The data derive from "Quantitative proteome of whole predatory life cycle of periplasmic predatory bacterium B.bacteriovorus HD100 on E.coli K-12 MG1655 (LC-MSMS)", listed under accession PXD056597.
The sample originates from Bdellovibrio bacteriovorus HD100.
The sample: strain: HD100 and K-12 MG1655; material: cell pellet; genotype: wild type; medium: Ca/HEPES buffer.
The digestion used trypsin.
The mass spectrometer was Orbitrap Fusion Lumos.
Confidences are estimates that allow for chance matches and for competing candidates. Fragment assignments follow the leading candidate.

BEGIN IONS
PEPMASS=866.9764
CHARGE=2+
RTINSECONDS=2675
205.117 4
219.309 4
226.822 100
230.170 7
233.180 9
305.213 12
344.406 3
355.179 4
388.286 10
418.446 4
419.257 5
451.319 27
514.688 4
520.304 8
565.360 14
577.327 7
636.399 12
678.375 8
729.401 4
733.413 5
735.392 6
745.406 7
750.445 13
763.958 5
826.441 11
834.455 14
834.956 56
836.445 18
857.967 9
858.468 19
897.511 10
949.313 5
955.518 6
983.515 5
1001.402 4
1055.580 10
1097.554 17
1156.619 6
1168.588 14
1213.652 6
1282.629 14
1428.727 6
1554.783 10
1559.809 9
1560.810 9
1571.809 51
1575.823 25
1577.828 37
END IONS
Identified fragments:
y1 451.32
y2 565.36
y3 636.40
y4 750.45
y5 897.51
y7 1055.58
y8 1156.62
y9 1213.65
b2 419.26
b3 520.30
b4 577.33
b5 678.38
b6 735.39
b7 836.45
b8 983.52
b9 1097.55
b10 1168.59
b11 1282.63
y4-NH3 733.41
a8 955.52
p-H2O++ 857.97
p-NH3++ 858.47
tag ion 305.21
ID: (+304.21)-GGTGTGTFNANK(+304.21) [99%]
Mods: a TMTpro tag on the N-terminus and a TMTpro tag on K12
Elemental formula: C62[13C]14H123N17[15N]4O24
Mass error: -1.1 ppm
Matched intensity: 38%
Backbone bonds with an ion: 10 of 11
Source protein: Cell wall surface anchor family protein (Bd3182, Q6MIH5)
Protein positions: 566-577
Species: Bdellovibrio bacteriovorus